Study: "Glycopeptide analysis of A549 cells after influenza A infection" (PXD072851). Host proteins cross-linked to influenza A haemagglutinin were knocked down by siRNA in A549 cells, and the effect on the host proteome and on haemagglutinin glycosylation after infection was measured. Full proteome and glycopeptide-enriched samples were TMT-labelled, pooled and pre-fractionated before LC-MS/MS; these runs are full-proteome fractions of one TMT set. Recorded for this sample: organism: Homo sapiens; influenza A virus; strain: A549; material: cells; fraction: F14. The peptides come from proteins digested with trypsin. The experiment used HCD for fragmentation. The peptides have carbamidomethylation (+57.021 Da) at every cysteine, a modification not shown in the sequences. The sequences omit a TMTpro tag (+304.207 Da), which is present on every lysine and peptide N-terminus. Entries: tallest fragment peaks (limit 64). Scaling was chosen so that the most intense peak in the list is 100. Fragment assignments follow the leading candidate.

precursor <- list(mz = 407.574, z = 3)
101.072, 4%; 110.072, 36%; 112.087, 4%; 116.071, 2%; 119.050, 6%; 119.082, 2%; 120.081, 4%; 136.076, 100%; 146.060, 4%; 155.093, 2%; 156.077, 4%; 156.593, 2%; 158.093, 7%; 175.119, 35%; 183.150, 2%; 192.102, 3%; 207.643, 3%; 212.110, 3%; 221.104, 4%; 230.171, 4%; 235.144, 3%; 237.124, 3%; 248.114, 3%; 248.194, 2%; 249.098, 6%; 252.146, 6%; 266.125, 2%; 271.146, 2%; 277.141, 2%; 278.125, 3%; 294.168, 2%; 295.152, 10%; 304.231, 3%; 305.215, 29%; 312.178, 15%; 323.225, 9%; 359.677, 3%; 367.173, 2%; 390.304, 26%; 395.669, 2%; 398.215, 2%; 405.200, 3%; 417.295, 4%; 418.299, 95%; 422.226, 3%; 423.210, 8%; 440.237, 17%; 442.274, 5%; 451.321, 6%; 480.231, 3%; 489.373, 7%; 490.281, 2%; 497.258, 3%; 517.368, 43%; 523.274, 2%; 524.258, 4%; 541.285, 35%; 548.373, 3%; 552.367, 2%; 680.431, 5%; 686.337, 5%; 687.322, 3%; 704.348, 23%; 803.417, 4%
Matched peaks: y1 +R at 175.119; y2 +H at 312.178; y2²⁺ at 156.593; y3 +Q at 440.237; y4 +T at 541.285; y4²⁺ at 271.146; y5 +Y at 704.348; y6 +V at 803.417; b1 +L at 418.299; b2 +V at 517.368; b3 +Y at 680.431; y1-NH3 at 158.093; y2-H2O at 294.168; y2-NH3 at 295.152; y3-H2O at 422.226; y3-NH3 at 423.210; y3-NH3²⁺ at 212.110; y4-H2O at 523.274; y4-NH3 at 524.258; y5-H2O at 686.337; y5-NH3 at 687.322; a1 at 390.304; a2 at 489.373; internal QH at 266.125; internal TQH at 367.173; immonium Q at 101.072; immonium H at 110.072; immonium R-NH3 at 112.087; immonium Y at 136.076; cleaved tag at 305.215
Best match: LVYTQHR
Match confidence: firm, 99%
PTMs: only the fixed ones; Chemical formula: C49[13C]7H90N14[15N]2O14; Matched intensity: 82%; Backbone bonds with an ion: 6 of 6; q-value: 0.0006; Source protein: WD repeat-containing protein 81 (WDR81, Q562E7); Location: 1691-1697; Taxon: Homo sapiens; Precursor neutral mass: 1219.700 Da